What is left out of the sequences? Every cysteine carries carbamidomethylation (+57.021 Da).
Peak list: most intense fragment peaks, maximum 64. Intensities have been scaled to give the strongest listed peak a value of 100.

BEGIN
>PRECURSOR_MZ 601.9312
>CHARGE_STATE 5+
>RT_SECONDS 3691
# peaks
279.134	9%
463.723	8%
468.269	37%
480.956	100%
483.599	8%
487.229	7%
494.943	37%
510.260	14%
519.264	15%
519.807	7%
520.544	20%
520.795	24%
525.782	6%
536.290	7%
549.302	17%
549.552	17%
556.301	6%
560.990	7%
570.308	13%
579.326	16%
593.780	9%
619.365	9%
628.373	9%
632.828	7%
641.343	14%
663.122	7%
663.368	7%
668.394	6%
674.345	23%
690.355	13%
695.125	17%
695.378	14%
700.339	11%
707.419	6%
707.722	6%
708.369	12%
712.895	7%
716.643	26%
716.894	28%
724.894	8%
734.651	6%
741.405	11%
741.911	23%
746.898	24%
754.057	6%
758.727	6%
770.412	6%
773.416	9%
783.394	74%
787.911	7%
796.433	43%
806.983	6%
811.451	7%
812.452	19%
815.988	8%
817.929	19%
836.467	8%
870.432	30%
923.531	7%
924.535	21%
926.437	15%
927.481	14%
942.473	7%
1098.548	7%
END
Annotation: y6 at 674.345, y7 +V at 773.416, y11^2 at 628.373, y13^3 +GK at 480.956, y21^3 at 770.412, b8 at 812.452, b9 +D at 927.481, b12^2 +SHI at 632.828, b15^2 +SVD at 783.394, y11-H2O^2 at 619.365
Leading candidate: AADVKIVDDSHISVDGKQIKIVSSRDPL - good
Chemical formula: C130H221N37O44
Theoretical neutral mass: 3004.6193 Da
Mass error: +0.1 ppm
Intensity explained: 27%
Cleavages seen: 8 of 27
From protein: Glyceraldehyde-3-phosphate dehydrogenase A, chloroplastic (GAPA, P50362)
Organism: Chlamydomonas reinhardtii
Measured neutral mass: 3004.620 Da
Order not fixed by the main ion series: A1-V7, S10-I12, S13-D15, G16-K17, Q18-I21, S23-L28

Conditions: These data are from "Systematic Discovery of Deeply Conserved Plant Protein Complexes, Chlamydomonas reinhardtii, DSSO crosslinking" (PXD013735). Biological source: Chlamydomonas reinhardtii. Experimental condition: run type: fraction series; strain: UTEX 90; material: whole-cell native extract; treatment: DSSO crosslinking (0.5 mM, 1 hour); extract: size exclusion chromatography fraction of native extract; fraction: SEC fraction 14. Digestion enzyme: chymotrypsin. The fragmentation method was CID, and the measurements were made on Orbitrap Fusion Lumos.